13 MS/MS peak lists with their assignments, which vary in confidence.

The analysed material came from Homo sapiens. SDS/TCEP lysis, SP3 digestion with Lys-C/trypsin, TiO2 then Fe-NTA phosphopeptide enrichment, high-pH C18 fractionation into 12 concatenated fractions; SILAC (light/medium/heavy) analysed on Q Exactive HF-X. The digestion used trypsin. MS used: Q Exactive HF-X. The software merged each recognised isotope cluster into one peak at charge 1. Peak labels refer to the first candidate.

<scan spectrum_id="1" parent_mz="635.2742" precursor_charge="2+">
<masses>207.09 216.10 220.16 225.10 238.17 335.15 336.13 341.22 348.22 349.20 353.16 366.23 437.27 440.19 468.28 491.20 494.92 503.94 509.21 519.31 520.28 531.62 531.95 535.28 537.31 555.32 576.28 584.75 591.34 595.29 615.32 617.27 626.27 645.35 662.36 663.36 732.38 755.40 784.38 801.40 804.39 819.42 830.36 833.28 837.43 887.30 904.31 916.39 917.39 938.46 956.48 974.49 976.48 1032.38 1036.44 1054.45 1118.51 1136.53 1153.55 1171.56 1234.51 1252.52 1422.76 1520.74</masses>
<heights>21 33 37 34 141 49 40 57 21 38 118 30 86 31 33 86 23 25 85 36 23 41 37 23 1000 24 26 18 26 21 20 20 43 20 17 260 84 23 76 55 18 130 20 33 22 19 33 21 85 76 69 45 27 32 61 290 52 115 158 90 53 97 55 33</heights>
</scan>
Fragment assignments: {"y2 +SK(+4)": 238.17, "y3 +Q": 366.23, "y4 +A": 437.27, "y6 +PE": 663.36, "y7 +S(ph)": 830.36, "y8 +S": 917.39, "y9 +H": 1054.45, "y10++ +N": 584.75, "b2 +TN": 216.10, "b3 +H": 353.16, "b4 +S": 440.19, "b7 +S(ph)PE": 833.28, "b8 +A": 904.31, "b9 +Q": 1032.38, "y2-H2O": 220.16, "y3-H2O": 348.22, "y3-NH3": 349.20, "y6-H2O": 645.35, "y7-H3PO4": 732.38, "y8-H3PO4": 819.42, "y9-H3PO4": 956.48, "y9-H2O": 1036.44, "b3-H2O": 335.15, "b3-NH3": 336.13, "b5-H3PO4": 509.21, "parent-H2O++": 626.27, "internal HS-H2O": 207.09, "internal HS": 225.10}
Shortlist:
#1 TNHSS(ph)PEAQSK(+4) - almost certain, 99%
Molecular formula: C47H73[2H]4N16O23P | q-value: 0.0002

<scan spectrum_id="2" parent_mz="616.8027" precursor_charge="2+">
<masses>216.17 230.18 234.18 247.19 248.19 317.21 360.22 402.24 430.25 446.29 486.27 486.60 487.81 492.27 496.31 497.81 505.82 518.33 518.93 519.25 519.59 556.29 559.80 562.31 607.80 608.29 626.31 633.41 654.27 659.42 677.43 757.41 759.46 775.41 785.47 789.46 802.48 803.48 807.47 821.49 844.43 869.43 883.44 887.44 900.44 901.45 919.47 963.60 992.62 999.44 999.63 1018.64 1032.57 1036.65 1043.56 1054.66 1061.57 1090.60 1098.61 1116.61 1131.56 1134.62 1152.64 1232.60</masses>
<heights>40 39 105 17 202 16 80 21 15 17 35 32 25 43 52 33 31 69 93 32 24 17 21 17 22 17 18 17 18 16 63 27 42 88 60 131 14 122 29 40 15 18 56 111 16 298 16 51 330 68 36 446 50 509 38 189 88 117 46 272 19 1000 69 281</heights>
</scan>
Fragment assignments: {"y2 +PK(+4)": 248.19, "y6": 775.41, "y8 +GS(ph)": 999.44, "y9 +K(+4)": 1131.56, "b2 +TK(+4)": 234.18, "y2-H2O": 230.18, "y3-H3PO4": 317.21, "y6-H3PO4": 677.43, "y6-H2O": 757.41, "y7-H3PO4": 844.43, "y8-H3PO4": 901.45, "b2-H2O": 216.17, "b4-H3PO4": 360.22, "b8-H3PO4": 887.44, "parent-H2O++": 607.80, "parent-NH3++": 608.29, "parent": 1232.60}
Shortlist:
#1 TK(+4)GS(ph)PR(+6)TS(ph)PK(+4) - highly likely, 90%
#2 TK(+4)GS(ph)PR(+6)T(ph)SPK(+4) - less likely, 5%
Too few site-determining ions to place the modification firmly.
Molecular formula: C38[13C]6H73[2H]8N15O21P2

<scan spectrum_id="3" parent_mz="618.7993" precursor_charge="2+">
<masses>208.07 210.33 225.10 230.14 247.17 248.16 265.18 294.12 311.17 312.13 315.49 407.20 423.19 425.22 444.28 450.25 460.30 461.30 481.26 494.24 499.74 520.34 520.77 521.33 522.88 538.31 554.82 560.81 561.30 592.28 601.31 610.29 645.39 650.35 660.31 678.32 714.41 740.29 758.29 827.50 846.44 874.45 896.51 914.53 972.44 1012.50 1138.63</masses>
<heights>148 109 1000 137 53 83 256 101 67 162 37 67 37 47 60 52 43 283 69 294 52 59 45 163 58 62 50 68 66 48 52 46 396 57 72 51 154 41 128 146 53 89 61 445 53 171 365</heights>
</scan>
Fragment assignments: {"y2 +NK(+4)": 265.18, "y4 +PV": 461.30, "y6 +PS": 645.39, "y9 +SLS(ph)": 1012.50, "b2 +SH": 225.10, "b3 +S": 312.13, "b4 +L": 425.22, "y2-H2O": 247.17, "y2-NH3": 248.16, "y4-NH3": 444.28, "y7-H3PO4": 714.41, "y8-H3PO4": 827.50, "y9-H3PO4": 914.53, "b3-H2O": 294.12, "b4-H2O": 407.20, "b5-H3PO4": 494.24, "b7-H3PO4": 678.32, "b7-H2O": 758.29, "b9-H3PO4": 874.45, "parent-NH3++": 610.29, "internal PVN": 311.17}
Shortlist:
#1 SHSLS(ph)PSPVNK(+4) - almost certain, 98%
Molecular formula: C49H78[2H]4N15O20P | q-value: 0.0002

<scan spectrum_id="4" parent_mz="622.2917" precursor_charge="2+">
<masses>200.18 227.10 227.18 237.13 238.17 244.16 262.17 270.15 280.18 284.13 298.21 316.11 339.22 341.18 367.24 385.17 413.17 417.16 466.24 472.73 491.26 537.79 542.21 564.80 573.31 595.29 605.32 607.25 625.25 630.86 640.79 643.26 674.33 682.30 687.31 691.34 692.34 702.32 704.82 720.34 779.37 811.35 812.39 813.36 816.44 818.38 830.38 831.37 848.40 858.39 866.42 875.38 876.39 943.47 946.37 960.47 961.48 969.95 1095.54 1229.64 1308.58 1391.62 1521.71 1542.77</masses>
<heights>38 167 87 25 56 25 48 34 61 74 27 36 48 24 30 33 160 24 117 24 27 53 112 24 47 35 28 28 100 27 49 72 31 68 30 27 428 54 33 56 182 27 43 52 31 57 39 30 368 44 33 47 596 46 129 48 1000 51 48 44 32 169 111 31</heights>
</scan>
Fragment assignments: {"y2 +EK(+4)": 280.18, "y4 +GE": 466.24, "y5 +E": 595.29, "y6 +P": 692.34, "y7 +S": 779.37, "y8 +S(ph)": 946.37, "b3 +ALL": 298.21, "y2-H2O": 262.17, "y6-H2O": 674.33, "y8-H3PO4": 848.40, "y9-H3PO4": 961.48, "y10-H3PO4++": 537.79, "b4-H3PO4": 367.24, "b9-H3PO4": 866.42, "parent-H3PO4++": 573.31, "internal PE": 227.10, "internal LL": 227.18, "internal PEG": 284.13, "internal EGE": 316.11, "internal PEGE": 413.17, "internal PEGEE": 542.21}
Shortlist:
#1 ALLS(ph)SPEGEEK(+4) - almost certain, 98%
Molecular formula: C49H79[2H]4N12O23P | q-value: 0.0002

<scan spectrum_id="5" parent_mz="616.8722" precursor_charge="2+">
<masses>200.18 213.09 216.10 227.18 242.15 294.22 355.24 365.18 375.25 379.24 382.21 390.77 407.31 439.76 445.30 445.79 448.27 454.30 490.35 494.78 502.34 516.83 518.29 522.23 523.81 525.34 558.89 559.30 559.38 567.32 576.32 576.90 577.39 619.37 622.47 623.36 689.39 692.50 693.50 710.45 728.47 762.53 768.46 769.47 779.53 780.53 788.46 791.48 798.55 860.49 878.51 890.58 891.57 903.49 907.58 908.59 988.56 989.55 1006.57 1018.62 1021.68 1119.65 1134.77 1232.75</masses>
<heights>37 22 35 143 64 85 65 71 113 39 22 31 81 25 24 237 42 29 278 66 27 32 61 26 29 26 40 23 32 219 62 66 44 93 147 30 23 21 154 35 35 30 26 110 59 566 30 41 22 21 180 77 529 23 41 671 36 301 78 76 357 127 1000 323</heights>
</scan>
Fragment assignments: {"y2 +LR(+6)": 294.22, "y3 +I": 407.31, "y6 +AK(+4)T(ph)": 791.48, "y7 +S": 878.51, "y7++": 439.76, "y8 +Q": 1006.57, "y9 +L": 1119.65, "b2 +LL": 227.18, "b3 +Q": 355.24, "y4-H3PO4": 490.35, "y5-H3PO4": 622.47, "y6-H3PO4": 693.50, "y7-H3PO4": 780.53, "y7-H2O": 860.49, "y7-H3PO4++": 390.77, "y8-H3PO4": 908.59, "y8-H2O": 988.56, "y8-NH3": 989.55, "y8-H2O++": 494.78, "y9-H3PO4": 1021.68, "b7-H3PO4": 728.47, "b9-NH3++": 518.29, "parent": 1232.75, "internal QS": 216.10, "internal LQ": 242.15}
Shortlist:
#1 LLQSAK(+4)T(ph)ILR(+6) - almost certain, 99%
Molecular formula: C45[13C]6H92[2H]4N15O17P | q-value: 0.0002

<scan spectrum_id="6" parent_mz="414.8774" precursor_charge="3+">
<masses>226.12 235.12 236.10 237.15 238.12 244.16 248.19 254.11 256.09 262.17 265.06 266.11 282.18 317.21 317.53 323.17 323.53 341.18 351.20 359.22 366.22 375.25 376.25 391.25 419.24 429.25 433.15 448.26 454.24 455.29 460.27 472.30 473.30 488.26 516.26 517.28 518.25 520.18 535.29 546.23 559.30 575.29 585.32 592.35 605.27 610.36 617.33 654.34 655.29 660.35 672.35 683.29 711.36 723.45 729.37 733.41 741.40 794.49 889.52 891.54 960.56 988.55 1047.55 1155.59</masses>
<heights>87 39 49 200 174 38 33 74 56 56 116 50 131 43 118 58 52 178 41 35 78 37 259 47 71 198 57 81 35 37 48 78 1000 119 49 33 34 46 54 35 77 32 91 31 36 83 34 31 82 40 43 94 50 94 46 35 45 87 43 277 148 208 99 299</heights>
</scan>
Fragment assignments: {"y3 +PQK(+4)": 376.25, "y4 +P": 473.30, "y4++": 237.15, "y5 +H": 610.36, "y6 +L": 723.45, "y7 +A": 794.49, "y8 +P": 891.54, "b2 +S(ph)P": 265.06, "b5 +SPA": 520.18, "y2-NH3": 262.17, "y4-H2O": 455.29, "y9-H2O": 960.56, "b3-H3PO4": 254.11, "b6-H3PO4": 535.29, "b7-H3PO4": 672.35, "internal PQ": 226.12, "internal HP": 235.12, "internal PAL": 282.18, "internal PPQ": 323.17, "internal PALH": 419.24}
Shortlist:
#1 S(ph)PSPALHPPQK(+4) - about even, 60%
#2 SPS(ph)PALHPPQK(+4) - about even, 40%
Too few site-determining ions to place the modification firmly.

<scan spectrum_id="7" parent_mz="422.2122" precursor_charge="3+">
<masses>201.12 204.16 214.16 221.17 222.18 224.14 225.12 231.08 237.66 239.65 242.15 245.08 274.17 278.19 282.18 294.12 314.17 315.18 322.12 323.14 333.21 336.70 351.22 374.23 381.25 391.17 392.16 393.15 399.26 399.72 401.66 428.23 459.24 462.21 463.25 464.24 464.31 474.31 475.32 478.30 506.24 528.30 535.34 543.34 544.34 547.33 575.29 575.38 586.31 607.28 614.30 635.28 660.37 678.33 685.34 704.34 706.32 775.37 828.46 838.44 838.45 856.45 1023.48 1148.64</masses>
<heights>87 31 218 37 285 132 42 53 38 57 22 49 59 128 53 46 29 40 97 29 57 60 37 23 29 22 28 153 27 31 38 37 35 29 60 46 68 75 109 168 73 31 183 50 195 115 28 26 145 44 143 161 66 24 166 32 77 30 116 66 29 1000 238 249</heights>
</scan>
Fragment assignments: {"y2 +AK(+4)": 222.18, "y3 +E": 351.22, "y4 +L": 464.31, "y5 +A": 535.34, "y6++ +H": 336.70, "y9 +PS(ph)S": 1023.48, "b2 +QL": 242.15, "y2-H2O": 204.16, "y3-H2O": 333.21, "y8-H3PO4": 828.46, "y9-H3PO4++": 463.25, "b2-H2O": 224.14, "b2-NH3": 225.12, "b7-H2O++": 392.16, "a2": 214.16, "internal ALE": 314.17}
Shortlist:
#1 QLPS(ph)SHALEAK(+4) - about even, 60%
#2 QLPSS(ph)HALEAK(+4) - about even, 40%
Too few site-determining ions to place the modification firmly.

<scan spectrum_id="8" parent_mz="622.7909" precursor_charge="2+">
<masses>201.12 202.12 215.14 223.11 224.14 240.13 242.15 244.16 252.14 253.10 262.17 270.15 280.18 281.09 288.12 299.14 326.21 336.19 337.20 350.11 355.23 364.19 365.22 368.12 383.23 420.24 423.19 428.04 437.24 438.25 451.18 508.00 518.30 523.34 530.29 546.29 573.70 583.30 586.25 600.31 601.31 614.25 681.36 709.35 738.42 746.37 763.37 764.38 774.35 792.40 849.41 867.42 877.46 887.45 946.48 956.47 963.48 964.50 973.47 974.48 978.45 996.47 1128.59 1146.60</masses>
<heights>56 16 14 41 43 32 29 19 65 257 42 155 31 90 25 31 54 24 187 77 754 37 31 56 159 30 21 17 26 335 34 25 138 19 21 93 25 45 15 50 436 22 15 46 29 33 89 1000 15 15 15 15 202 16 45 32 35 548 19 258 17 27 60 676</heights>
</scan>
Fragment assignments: {"y2 +EK(+4)": 280.18, "y3 +G": 337.20, "y4 +T": 438.25, "y5 +Y": 601.31, "y6 +Y": 764.38, "y7 +L": 877.46, "y8 +S": 964.50, "b2 +S(ph)I": 281.09, "b3 +S": 368.12, "y2-H2O": 262.17, "y4-H2O": 420.24, "y5-H2O": 583.30, "y6-H2O": 746.37, "y8-H2O": 946.48, "y9-H2O++": 530.29, "b3-H3PO4": 270.15, "b3-H2O": 350.11, "b4-H3PO4": 383.23, "b5-H3PO4": 546.29, "b6-H3PO4": 709.35, "b8-H3PO4": 867.42, "b9-H3PO4": 996.47, "a2": 253.10, "internal IS": 201.12, "internal TGE": 288.12, "internal SLY": 364.19, "internal YTGE": 451.18}
Shortlist:
#1 S(ph)ISLYYTGEK(+4) - almost certain, 98%
Molecular formula: C53H78[2H]4N11O21P | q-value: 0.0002

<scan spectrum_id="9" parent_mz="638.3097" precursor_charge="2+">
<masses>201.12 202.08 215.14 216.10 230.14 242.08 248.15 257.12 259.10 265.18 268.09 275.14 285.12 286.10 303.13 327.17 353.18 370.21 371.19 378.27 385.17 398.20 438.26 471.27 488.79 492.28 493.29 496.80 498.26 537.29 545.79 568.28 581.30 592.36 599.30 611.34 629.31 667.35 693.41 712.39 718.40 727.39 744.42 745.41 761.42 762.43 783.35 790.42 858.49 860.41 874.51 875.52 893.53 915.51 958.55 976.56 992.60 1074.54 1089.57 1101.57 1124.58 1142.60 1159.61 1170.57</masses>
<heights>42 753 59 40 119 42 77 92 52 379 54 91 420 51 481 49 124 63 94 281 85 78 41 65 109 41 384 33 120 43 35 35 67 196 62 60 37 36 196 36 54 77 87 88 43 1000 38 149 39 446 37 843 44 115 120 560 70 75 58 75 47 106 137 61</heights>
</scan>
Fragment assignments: {"y2 +NK(+4)": 265.18, "y3 +L": 378.27, "y4 +D": 493.29, "y5 +V": 592.36, "y6 +T": 693.41, "y7 +S(ph)": 860.41, "y9 +TI": 1074.54, "b2 +SN": 202.08, "b3 +T": 303.13, "y2-NH3": 248.15, "y7-H3PO4": 762.43, "y8-H3PO4": 875.52, "y8-H3PO4++": 438.26, "y9-H3PO4": 976.56, "y9-H3PO4++": 488.79, "y10-H2O": 1170.57, "b3-H2O": 285.12, "b3-NH3": 286.10, "b4-H2O": 398.20, "a3": 275.14, "parent-H2O++": 629.31, "internal TV": 201.12, "internal TI": 215.14, "internal NT": 216.10}
Shortlist:
#1 SNTIS(ph)TVDLNK(+4) - almost certain, 99%
Molecular formula: C49H83[2H]4N14O23P | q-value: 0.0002

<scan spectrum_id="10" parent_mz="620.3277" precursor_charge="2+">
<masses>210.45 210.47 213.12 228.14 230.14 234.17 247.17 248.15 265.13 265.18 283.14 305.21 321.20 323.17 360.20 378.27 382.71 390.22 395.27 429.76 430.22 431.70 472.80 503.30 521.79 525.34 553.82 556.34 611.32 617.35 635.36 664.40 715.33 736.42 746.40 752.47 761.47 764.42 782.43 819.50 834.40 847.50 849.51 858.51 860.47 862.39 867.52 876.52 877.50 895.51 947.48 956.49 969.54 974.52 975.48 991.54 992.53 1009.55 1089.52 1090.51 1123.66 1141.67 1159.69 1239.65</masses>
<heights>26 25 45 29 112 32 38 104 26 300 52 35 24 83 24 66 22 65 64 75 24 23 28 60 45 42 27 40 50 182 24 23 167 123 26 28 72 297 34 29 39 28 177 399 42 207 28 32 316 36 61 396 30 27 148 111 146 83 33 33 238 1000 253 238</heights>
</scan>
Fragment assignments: {"y2 +NK(+4)": 265.18, "y3 +L": 378.27, "y4 +F": 525.34, "y6 +LN": 752.47, "b2 +R(+6)A": 234.17, "b3 +S": 321.20, "b6 +S(ph)LN": 715.33, "b7 +F": 862.39, "b7++": 431.70, "b8 +L": 975.48, "b9 +N": 1089.52, "y2-H2O": 247.17, "y2-NH3": 248.15, "b4-H3PO4": 390.22, "b5-H3PO4": 503.30, "b6-H3PO4": 617.35, "b7-H3PO4": 764.42, "b7-H3PO4++": 382.71, "b8-H3PO4": 877.50, "b9-H3PO4": 991.54, "a7": 834.40, "a8": 947.48, "parent": 1239.65}
Shortlist:
#1 R(+6)ASS(ph)LNFLNK(+4) - highly likely, 95%
Molecular formula: C44[13C]6H81[2H]4N16O18P | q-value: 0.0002

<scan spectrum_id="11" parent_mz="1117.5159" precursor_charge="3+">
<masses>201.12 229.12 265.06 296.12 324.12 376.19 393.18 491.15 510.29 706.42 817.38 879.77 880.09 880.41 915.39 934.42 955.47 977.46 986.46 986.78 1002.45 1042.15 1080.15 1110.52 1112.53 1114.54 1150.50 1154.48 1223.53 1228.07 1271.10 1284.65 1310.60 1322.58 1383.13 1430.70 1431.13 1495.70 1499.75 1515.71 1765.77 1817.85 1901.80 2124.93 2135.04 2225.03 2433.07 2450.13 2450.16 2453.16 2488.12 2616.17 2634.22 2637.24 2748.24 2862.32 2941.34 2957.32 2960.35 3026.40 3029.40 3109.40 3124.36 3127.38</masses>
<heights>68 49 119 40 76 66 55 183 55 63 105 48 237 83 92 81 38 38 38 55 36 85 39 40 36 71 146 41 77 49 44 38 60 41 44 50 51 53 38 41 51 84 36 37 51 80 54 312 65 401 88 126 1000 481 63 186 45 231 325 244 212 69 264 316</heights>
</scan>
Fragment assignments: {"y4": 510.29, "y10": 1110.52, "y14": 1495.70, "y17 +GQH": 1817.85, "y21++": 1112.53, "y23 +PE": 2450.13, "y25 +PS": 2634.22, "y29": 3124.36, "y25-H2O": 2616.17, "y29-H3PO4": 3026.40, "internal PS(ph)PE": 491.15}
Shortlist:
#1 LLPS(ph)PEPSPEGSYVGQHSQGLGGHYADSYLK - highly likely, 85%
Molecular formula: C146H217N38O51P

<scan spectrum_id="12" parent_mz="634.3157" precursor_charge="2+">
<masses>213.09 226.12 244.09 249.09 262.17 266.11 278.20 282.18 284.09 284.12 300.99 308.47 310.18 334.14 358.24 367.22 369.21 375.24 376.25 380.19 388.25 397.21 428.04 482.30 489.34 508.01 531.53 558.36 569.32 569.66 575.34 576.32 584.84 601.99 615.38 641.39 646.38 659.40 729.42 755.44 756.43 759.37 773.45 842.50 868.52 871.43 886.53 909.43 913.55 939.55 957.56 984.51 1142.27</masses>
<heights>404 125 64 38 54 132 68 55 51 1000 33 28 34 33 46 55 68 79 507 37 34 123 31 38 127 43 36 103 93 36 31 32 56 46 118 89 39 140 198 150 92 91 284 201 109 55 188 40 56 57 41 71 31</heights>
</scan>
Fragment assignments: {"y3 +PQK(+4)": 376.25, "y4 +L": 489.34, "y7 +NTS(ph)": 871.43, "y8 +L": 984.51, "b2 +DP": 213.09, "b3 +A": 284.12, "b4 +L": 397.21, "y2-NH3": 262.17, "y3-H2O": 358.24, "y5-H3PO4": 558.36, "y6-H3PO4": 659.40, "y7-H3PO4": 773.45, "y8-H3PO4": 886.53, "y9-H3PO4": 957.56, "b3-H2O": 266.11, "a4": 369.21, "internal PQ": 226.12, "internal PAL": 282.18}
Shortlist:
#1 DPALNTS(ph)LPQK(+4) - more likely than not, 80%
#2 DPALNT(ph)SLPQK(+4) - less likely, 20%
Too few site-determining ions to place the modification firmly.

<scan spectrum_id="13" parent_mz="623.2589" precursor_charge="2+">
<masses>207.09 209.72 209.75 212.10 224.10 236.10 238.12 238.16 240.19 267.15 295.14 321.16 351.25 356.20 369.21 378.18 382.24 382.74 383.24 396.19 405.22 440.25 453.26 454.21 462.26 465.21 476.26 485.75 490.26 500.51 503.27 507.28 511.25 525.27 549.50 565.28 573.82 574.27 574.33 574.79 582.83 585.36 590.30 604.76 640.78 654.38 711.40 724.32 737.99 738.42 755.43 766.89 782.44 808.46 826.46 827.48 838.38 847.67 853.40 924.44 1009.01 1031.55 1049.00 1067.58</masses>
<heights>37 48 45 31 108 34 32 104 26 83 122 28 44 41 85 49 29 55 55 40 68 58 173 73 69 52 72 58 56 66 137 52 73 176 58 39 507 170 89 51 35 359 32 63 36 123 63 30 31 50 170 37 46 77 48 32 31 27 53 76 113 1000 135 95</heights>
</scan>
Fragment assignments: {"y2 +GR(+6)": 238.16, "y3 +L": 351.25, "y5 +PH": 585.36, "y7 +TS(ph)": 853.40, "y8 +A": 924.44, "y9++ +P": 511.25, "y6-H3PO4": 654.38, "y7-H3PO4": 755.43, "y8-H3PO4": 826.46, "y8-NH3++": 454.21, "y9-H3PO4++": 462.26, "b3-H3PO4": 224.10, "b4-H3PO4": 295.14, "b5-H3PO4": 396.19, "parent-H3PO4++": 574.27, "internal PHLG": 405.22}
Shortlist:
#1 GS(ph)PATS(ph)PHLGR(+6) - almost certain, 99%
Molecular formula: C39[13C]6H76N16O21P2